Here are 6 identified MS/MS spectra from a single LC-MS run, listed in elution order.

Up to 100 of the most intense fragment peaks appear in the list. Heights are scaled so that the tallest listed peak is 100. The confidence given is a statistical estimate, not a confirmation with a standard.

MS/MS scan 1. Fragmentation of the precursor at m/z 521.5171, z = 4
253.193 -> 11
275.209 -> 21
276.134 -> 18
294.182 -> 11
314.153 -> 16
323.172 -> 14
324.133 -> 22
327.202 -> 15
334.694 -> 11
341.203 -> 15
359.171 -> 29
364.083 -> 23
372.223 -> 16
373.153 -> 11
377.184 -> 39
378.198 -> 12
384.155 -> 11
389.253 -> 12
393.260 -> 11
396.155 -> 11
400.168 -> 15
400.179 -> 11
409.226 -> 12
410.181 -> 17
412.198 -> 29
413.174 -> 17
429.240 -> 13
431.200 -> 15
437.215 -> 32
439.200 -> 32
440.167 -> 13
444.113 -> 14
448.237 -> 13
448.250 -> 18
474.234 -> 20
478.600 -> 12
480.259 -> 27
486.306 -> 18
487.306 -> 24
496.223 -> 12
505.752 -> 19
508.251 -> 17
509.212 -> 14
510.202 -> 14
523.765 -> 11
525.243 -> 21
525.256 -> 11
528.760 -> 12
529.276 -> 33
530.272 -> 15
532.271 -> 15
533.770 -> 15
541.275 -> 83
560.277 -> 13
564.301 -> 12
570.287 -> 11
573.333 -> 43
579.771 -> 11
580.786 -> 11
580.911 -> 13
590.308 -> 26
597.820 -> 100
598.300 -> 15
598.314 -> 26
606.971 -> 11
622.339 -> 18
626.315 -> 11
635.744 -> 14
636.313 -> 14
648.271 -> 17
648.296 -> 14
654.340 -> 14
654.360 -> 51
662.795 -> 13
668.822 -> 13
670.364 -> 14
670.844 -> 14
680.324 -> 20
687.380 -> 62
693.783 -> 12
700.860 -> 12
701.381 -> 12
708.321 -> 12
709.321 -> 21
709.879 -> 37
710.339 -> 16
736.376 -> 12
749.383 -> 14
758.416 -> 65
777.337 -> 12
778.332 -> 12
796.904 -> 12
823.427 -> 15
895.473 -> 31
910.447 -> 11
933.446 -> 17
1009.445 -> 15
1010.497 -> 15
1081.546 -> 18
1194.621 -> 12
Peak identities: 275.209 (y2); 389.253 (y3); 486.306 (y4); 573.333 (y5); 687.380 (y6); 758.416 (y7); 895.473 (y8); 448.237 (y8(2+)); 1010.497 (y9); 505.752 (y9(2+)); 1081.546 (y10); 541.275 (y10(2+)); 1194.621 (y11); 597.820 (y11(2+)); 654.360 (y12(2+)); 276.134 (b2); 377.184 (b3); 474.234 (b4); 648.271 (b5); 372.223 (y3-17); 670.364 (y6-17); 532.271 (y10-18(2+)); 709.879 (y13-17(2+)); 796.904 (y14-17(2+)); 359.171 (b3-18); 324.133 (internal-ADH); 373.153 (internal-TPC(+71.04)); 400.168 (internal-PC(+71.04)Q); 410.181 (internal-HANS); 437.215 (internal-LADH)
Rank 1: QFTPC(+71.04)QLLADHANSPNKK
Assignment confidence: 98%
Theoretical neutral mass: 2082.0317 Da; Cleavages seen: 15 of 17

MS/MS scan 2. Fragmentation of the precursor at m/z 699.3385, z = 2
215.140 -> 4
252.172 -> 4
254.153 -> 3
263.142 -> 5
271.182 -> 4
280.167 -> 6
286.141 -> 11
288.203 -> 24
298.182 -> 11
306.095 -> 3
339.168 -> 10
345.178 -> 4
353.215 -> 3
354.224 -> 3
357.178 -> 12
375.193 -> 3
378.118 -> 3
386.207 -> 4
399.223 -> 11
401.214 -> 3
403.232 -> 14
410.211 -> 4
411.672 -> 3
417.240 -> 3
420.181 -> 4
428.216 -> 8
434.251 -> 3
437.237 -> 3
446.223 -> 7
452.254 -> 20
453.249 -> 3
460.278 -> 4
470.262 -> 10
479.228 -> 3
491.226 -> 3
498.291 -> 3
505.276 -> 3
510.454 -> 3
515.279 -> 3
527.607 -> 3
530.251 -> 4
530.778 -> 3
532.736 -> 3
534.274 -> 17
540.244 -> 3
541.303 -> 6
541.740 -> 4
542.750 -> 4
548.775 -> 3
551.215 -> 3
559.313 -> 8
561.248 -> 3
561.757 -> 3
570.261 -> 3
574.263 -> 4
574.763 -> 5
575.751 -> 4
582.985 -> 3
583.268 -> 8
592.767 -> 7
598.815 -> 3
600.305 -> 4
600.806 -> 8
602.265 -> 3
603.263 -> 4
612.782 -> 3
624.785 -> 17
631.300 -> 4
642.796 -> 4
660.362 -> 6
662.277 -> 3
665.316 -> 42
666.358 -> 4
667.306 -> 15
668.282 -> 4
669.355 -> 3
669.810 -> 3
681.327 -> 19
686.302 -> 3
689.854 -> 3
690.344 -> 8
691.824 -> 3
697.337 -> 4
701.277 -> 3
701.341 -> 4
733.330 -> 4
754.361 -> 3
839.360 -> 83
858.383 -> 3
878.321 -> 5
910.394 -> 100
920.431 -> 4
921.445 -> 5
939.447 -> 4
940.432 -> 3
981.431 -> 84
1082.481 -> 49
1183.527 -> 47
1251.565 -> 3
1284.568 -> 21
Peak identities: 288.203 (y2); 403.232 (y3); 534.274 (y4); 665.316 (y5); 839.360 (y6); 420.181 (y6(2+)); 910.394 (y7); 981.431 (y8); 491.226 (y8(2+)); 1082.481 (y9); 541.740 (y9(2+)); 1183.527 (y10); 1284.568 (y11); 642.796 (y11(2+)); 215.140 (b2); 417.240 (b4); 559.313 (b6); 271.182 (y2-17); 386.207 (y3-17); 411.672 (y6-17(2+)); 532.736 (y9-18(2+)); 583.268 (y10-18(2+)); 399.223 (b4-18); 470.262 (b5-18); 541.303 (b6-18); 306.095 (internal-C(+71.04)M); 345.178 (internal-TTAA); 378.118 (internal-MMD)
Rank 1: ITTTAAC(+71.04)MMDLR
Assignment confidence: 99%
Theoretical neutral mass: 1396.6513 Da; Cleavages seen: 10 of 11

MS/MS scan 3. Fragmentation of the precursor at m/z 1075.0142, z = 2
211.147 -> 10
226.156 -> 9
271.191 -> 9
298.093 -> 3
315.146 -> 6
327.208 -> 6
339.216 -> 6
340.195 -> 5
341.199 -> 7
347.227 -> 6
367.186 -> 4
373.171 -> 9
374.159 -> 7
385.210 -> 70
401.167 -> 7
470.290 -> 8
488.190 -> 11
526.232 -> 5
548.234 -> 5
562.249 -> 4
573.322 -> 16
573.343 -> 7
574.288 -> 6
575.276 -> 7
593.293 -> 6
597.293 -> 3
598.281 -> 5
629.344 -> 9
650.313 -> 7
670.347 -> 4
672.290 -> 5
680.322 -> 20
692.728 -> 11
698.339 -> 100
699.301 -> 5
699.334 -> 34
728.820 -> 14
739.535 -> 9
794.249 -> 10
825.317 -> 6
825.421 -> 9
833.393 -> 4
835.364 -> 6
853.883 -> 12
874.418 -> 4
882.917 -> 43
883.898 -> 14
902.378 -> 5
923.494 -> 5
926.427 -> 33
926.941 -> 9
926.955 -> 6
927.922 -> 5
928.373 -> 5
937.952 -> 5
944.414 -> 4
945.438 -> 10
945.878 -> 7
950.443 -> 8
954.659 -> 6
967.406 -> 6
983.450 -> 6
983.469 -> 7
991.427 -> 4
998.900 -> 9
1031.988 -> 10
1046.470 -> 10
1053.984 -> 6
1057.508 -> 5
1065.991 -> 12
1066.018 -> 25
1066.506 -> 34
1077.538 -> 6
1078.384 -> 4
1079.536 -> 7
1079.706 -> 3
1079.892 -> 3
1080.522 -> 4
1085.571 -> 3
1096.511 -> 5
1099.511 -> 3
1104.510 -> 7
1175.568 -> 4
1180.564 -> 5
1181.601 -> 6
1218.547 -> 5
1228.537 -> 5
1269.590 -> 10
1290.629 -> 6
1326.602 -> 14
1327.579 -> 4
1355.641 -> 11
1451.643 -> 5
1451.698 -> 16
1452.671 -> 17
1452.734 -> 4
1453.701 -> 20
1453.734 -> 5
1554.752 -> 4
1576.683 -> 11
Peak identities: 573.322 (y5); 1180.564 (y10); 1451.698 (y13); 882.917 (y16(2+)); 926.427 (y17(2+)); 385.210 (b4); 597.293 (b6); 698.339 (b7); 1326.602 (b13); 1576.683 (b15); 226.156 (y2-18); 327.208 (y3-18); 680.322 (b7-18); 1066.018 (prec-18(2+)); 1066.506 (prec-17(2+)); 373.171 (internal-TPSS); 401.167 (internal-SPDT)
Rank 1: SPLSPDTPSSEEVSYEVTPK
Assignment confidence: 90%
Theoretical neutral mass: 2148.0110 Da; Cleavages seen: 7 of 19

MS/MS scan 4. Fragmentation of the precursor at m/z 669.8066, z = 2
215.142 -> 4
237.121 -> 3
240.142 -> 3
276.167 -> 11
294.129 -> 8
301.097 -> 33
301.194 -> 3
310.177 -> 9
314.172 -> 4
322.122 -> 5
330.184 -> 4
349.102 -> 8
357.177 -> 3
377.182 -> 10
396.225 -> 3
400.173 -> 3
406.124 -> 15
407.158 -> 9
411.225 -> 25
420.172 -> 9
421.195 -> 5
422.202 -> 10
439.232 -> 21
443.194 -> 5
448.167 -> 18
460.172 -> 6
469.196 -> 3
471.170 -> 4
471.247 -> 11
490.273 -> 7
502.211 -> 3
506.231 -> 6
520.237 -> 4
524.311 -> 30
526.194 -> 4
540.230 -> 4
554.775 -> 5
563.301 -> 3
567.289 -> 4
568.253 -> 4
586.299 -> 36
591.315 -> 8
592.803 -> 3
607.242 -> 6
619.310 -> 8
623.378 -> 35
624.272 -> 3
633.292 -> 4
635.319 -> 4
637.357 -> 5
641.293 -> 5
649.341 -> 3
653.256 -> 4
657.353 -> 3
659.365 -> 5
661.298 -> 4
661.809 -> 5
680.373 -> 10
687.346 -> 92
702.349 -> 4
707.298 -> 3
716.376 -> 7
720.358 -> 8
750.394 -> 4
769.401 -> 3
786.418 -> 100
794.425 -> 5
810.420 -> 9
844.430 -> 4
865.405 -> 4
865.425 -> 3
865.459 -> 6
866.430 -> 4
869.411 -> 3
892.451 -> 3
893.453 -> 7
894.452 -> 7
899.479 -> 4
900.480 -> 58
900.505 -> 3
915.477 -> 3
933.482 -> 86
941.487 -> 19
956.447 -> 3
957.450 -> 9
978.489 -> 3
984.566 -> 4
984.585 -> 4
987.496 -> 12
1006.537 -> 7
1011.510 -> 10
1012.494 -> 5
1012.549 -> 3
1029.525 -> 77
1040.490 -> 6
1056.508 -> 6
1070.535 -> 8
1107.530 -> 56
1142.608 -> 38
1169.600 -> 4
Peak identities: 276.167 (y2); 439.232 (y3); 586.299 (y4); 687.346 (y5); 786.418 (y6); 933.482 (y7); 1107.530 (y8); 641.293 (y9(2+)); 406.124 (b3); 422.202 (y3-17); 769.401 (y6-17); 915.477 (y7-18); 661.298 (prec-17(2+))
Rank 1: GC(+71.04)C(+71.04)FVTFYTR
Assignment confidence: 99%
Theoretical neutral mass: 1337.5897 Da; Cleavages seen: 8 of 9

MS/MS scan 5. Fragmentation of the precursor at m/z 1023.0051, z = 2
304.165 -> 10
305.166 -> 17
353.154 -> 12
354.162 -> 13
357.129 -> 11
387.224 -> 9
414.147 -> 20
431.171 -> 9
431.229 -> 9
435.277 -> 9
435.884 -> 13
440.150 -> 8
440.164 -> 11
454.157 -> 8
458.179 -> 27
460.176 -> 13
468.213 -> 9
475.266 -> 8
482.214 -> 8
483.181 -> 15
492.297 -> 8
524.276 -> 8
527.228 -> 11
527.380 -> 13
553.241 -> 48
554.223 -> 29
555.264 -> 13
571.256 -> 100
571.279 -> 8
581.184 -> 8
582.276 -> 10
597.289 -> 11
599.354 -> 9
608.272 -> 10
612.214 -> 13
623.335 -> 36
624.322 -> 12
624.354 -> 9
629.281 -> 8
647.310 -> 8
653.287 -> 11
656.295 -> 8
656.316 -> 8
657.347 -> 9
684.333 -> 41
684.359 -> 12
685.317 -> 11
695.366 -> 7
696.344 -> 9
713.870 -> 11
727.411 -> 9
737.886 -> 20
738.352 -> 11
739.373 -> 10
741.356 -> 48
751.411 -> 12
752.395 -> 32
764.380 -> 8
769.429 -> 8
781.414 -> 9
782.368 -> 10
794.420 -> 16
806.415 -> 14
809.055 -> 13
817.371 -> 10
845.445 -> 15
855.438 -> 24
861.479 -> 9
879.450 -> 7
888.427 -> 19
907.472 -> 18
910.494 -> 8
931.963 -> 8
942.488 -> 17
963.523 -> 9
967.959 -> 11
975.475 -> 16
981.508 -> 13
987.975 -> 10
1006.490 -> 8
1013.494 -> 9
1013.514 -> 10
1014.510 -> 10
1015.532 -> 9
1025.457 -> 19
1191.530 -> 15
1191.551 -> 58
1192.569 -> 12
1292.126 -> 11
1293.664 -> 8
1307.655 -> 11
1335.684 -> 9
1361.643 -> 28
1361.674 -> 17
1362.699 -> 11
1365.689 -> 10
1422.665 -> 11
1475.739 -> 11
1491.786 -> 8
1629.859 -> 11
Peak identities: 435.277 (y3); 492.297 (y4); 623.335 (y5); 975.475 (y8); 1191.551 (y10); 1361.674 (y12); 737.886 (y13(2+)); 794.420 (y14(2+)); 931.963 (y16(2+)); 357.129 (b3); 458.179 (b4); 571.256 (b5); 684.333 (b6); 741.356 (b7); 1422.665 (b13); 305.166 (y2-17); 475.266 (y4-17); 440.164 (b4-18); 553.241 (b5-18); 554.223 (b5-17)
Rank 1: (-17.03)-QAC(+71.04)TLLGISESHQMGIFR
Assignment confidence: 99%
Theoretical neutral mass: 2043.9870 Da; Cleavages seen: 11 of 17

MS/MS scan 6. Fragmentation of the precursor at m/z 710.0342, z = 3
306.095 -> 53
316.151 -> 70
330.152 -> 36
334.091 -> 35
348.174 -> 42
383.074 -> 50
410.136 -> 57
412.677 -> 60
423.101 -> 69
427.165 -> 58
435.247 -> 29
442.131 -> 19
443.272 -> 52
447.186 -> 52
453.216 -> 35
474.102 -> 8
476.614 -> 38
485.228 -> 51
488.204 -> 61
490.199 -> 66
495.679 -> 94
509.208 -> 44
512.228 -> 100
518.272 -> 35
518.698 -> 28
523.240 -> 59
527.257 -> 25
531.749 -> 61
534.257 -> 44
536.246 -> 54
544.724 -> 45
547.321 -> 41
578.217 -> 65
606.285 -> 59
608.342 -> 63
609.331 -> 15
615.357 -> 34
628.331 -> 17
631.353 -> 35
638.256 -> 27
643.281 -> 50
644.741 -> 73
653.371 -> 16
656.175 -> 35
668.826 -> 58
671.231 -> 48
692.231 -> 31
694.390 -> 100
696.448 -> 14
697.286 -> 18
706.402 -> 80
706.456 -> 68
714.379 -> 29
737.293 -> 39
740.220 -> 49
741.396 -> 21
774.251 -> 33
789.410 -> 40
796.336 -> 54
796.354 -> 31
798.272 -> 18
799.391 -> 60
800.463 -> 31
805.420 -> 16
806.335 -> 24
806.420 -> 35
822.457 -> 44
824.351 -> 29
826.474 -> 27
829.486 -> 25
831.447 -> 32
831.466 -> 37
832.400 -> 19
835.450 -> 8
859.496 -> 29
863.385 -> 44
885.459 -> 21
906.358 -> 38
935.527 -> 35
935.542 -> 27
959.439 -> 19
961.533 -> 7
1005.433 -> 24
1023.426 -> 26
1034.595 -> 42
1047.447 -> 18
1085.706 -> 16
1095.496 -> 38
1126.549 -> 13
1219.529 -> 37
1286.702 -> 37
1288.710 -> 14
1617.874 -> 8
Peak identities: 547.321 (y4); 694.390 (y5); 822.457 (y6); 935.542 (y7); 1034.595 (y8); 316.151 (b3); 578.217 (b5); 824.351 (b7); 1023.426 (b9); 805.420 (y6-17); 806.335 (b7-18); 1005.433 (b9-18); 796.354 (a7)
Rank 1: SEVDM(+15.99)FVAQAVLQFLC(+71.04)LK
Assignment confidence: 90%
Theoretical neutral mass: 2127.0744 Da; Cleavages seen: 9 of 17

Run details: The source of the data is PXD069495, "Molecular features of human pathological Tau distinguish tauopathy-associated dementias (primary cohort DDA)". The sample under study is from Homo sapiens. Experimental condition: material: cerebral cortex; clinical group: chronic traumatic encephalopathy; extract: sarkosyl-insoluble fraction. Proteins were proteolysed with trypsin. Which instrument? timsTOF Pro.